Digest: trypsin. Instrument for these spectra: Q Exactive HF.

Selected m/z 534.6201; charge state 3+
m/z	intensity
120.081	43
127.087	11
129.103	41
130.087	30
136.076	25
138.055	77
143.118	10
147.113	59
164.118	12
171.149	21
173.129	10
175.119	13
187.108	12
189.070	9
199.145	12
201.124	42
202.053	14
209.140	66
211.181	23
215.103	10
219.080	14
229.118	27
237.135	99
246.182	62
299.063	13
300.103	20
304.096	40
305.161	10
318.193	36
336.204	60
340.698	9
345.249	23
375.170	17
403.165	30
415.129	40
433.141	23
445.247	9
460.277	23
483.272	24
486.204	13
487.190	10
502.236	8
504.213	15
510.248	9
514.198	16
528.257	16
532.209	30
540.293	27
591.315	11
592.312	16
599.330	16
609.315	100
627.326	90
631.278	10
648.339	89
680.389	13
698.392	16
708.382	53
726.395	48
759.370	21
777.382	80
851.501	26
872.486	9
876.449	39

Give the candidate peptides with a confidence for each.
1) HVVFGSVVEGMDVVK (prob. 0.99)

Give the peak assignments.
120.081 → immonium F
129.103 → y1-H2O
130.087 → y1-NH3
147.113 → y1
171.149 → int VV-CO
173.129 → y3++
187.108 → int SV
189.070 → int GM
199.145 → int VV
201.124 → int VE-CO
209.140 → a2
215.103 → int DV
229.118 → int VE
237.135 → b2
246.182 → y2
304.096 → int GMD
305.161 → b6-H2O++
318.193 → b3-H2O
336.204 → b3
345.249 → y3
403.165 → int GMDV
433.141 → int EGMD
460.277 → y4
483.272 → b4
540.293 → b5
591.315 → y5
599.330 → a6
609.315 → b6-H2O
627.326 → b6
648.339 → y6
708.382 → b7-H2O
726.395 → b7
759.370 → y7-H2O
777.382 → y7
876.449 → y8

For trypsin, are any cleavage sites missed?
Count: 0.